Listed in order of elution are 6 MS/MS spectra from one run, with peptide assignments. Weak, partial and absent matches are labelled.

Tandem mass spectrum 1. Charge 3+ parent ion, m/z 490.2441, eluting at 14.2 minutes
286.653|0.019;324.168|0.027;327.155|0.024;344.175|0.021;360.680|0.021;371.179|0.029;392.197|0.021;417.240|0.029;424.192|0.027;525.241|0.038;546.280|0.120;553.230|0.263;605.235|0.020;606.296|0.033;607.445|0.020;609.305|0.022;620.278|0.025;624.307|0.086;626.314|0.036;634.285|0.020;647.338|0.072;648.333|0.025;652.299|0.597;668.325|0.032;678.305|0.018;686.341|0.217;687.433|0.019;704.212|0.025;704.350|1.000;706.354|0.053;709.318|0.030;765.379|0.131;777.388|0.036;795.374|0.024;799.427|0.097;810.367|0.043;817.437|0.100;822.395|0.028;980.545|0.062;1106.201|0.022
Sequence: AQHSEVIGTEELR
Chance of being right: 0.99
Lower-ranked matches: -
Modified residues: none | Monoisotopic mass: 1467.7318 Da | Matched intensity: 81% | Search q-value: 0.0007
Ions assigned: 704.350 is y6+, 652.299 is b6+, 553.230 is b5+, 686.341 is y6-H2O+, 765.379 is b7+, 546.280 is y4+, 817.437 is y7+, 799.427 is y7-H2O+, 624.307 is a6+, 647.338 is y5+, 626.314 is y11-H2O++, 417.240 is y3+, 822.395 is b8+, 424.192 is b4+, 324.168 is y5++, 634.285 is b6-H2O+

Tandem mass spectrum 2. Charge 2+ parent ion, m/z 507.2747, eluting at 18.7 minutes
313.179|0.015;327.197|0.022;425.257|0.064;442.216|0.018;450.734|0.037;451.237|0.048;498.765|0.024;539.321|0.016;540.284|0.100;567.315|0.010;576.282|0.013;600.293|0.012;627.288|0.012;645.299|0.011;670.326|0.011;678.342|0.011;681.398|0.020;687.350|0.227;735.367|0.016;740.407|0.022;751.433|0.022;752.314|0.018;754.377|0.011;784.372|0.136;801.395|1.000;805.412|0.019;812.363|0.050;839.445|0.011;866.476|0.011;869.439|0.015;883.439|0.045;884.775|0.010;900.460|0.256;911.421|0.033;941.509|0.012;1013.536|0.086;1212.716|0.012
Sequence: IVNFDLHR
Chance of being right: 0.99
Lower-ranked matches: -
Modified residues: none | Monoisotopic mass: 1012.5454 Da | Matched intensity: 79% | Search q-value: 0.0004
Ions assigned: 801.395 is y6+, 900.460 is y7+, 687.350 is y5+, 784.372 is y6-NH3+, 540.284 is y4+, 425.257 is y3+, 883.439 is y7-NH3+, 450.734 is y7++, 498.765 is p-NH3++, 327.197 is b3+, 442.216 is y7-NH3++, 670.326 is y5-NH3+

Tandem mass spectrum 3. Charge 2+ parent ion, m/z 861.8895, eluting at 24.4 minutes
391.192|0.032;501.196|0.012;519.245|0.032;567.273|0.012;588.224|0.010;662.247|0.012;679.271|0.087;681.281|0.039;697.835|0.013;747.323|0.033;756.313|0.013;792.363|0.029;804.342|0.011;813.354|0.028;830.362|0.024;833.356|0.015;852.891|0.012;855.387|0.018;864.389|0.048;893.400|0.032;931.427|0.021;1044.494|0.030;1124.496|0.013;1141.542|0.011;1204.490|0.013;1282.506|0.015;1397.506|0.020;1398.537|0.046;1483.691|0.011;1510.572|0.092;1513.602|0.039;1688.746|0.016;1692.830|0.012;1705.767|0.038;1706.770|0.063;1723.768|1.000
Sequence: VLLDC(cam)DNTLC(cam)QSER
Chance of being right: 0.90
Lower-ranked matches: -
Modified residues: carbamidomethylation on C5 and carbamidomethylation on C10 | Monoisotopic mass: 1721.7713 Da | Matched intensity: 19% | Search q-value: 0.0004
Ions assigned: 679.271 is y5+, 391.192 is y3+, 519.245 is y4+, 893.400 is y7+, 1044.494 is b9+, 792.363 is y6+, 813.354 is b7-NH3+, 830.362 is b7+, 931.427 is b8+, 1397.506 is y11+, 1282.506 is y10+, 852.891 is p-H2O++, 662.247 is y5-NH3+

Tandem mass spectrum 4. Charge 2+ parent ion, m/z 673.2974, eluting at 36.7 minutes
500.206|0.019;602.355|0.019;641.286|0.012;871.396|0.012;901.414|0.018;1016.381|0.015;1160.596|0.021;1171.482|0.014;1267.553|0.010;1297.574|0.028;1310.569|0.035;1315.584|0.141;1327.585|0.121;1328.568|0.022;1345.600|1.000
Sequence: SLEDFVVSLQR and an iron(III) ion in place of three protons (+52.911 Da), position not fixed by the fragments
Chance of being right: 0.40
Lower-ranked matches: -
Ions assigned: 1345.600 is p+, 602.355 is y5+, 1171.482 is b10+

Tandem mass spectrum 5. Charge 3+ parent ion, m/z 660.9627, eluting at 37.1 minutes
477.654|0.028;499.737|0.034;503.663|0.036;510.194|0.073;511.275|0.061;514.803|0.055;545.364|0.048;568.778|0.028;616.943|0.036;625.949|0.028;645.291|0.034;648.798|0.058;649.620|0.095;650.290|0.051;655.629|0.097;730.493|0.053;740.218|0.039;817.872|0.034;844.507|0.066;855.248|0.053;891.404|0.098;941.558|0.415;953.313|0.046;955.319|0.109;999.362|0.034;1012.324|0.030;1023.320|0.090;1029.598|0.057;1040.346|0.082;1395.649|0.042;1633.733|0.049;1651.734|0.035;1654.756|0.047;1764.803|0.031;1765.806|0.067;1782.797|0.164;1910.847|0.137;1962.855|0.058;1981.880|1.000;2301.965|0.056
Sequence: AQEEEVDVSPDALALLTK + an iron(III) ion in place of three protons (+52.911 Da) (site open)
Chance of being right: 0.40
Lower-ranked matches: -
Ions assigned: 941.558 is y9+, 891.404 is y16++, 1023.320 is b9-NH3+, 1040.346 is b9+, 844.507 is y8+, 514.803 is y10++, 545.364 is y5+, 953.313 is b8+, 817.872 is y15-H2O++, 1764.803 is y16-NH3+

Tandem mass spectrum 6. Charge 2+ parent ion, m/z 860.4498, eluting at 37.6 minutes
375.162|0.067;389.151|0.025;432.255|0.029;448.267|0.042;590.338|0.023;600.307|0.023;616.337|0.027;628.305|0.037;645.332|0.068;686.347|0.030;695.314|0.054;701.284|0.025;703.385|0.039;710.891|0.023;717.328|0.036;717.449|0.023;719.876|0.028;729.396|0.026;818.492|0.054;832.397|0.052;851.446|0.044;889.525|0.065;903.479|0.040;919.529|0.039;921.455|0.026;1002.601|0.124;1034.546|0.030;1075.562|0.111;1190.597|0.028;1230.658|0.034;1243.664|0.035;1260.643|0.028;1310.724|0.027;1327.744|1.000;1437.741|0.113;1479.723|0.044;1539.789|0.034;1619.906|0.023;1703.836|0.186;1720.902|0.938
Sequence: YTQPPVMSLLLSDQK
Chance of being right: 0.35
Lower-ranked matches: -
Ions assigned: 1327.744 is y12+, 1437.741 is y13-H2O+, 375.162 is b3-H2O+, 851.446 is p-H2O++, 703.385 is y6+, 1243.664 is b11+, 1230.658 is y11+, 1539.789 is y14-NH3+, 686.347 is b6+, 1034.546 is y9+, 719.876 is y13-NH3++, 1310.724 is y12-NH3+

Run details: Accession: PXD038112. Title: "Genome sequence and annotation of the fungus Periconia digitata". organism=Periconia digitata. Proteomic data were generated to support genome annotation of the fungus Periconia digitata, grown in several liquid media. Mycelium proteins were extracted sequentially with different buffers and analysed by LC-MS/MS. Sample conditions: strain: Y3 (CNCM I-4278); material: mycelium. Proteins were digested with trypsin. Instrument = timsTOF Pro.